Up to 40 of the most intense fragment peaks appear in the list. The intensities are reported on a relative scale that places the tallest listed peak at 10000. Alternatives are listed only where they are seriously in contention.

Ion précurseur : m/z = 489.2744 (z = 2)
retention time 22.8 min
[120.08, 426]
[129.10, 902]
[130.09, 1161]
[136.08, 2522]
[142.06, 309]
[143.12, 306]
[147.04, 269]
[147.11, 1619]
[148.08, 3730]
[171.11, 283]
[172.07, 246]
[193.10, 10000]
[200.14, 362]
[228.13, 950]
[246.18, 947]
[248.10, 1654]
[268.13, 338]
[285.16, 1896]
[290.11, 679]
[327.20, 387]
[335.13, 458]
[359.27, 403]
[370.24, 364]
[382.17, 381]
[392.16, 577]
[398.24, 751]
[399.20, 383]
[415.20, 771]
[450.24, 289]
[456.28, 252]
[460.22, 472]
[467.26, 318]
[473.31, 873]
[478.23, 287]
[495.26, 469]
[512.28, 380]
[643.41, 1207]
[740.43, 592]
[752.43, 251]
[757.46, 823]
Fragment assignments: a1 at 193.10, Y immonium at 136.08, int. NGI at 285.16, y1 at 147.11, y6 at 643.41, y1-NH3 at 130.09, int. IN at 228.13, y2 at 246.18, y1-H2O at 129.10, y4 at 473.31, y7 at 757.46, int. GINL at 398.24, y7-NH3 at 740.43, b3 at 392.16, b2 at 335.13, y3 at 359.27, int. NLV at 327.20, int. NGIN at 399.20, int. IN-CO at 200.14, int. GI-CO at 143.12, int. GI at 171.11, y4-NH3 at 456.28, int. NG at 172.07
Sequence: (+57.02)-YNGINLVK
Estimated confidence: very likely
Could also be: none
PTMs: carbamidomethylation on the N-terminus
Elemental formula: C44H72N12O13
Precursor error: +0.1 ppm
Intensity explained: 71%
Cleavages seen: 7 of 7
Observed mass: 976.534 Da
Stretches of unproven order: none

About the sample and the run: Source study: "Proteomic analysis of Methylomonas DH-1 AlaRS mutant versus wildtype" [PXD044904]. In terms of species, the sample is from Methylomonas sp. Conditions of this sample: strain: DH-1; material: cells; medium: nitrate mineral salts medium with 20% methane. Cleaved with trypsin. Spectra were acquired by HCD fragmentation; the instrument was Q Exactive Plus.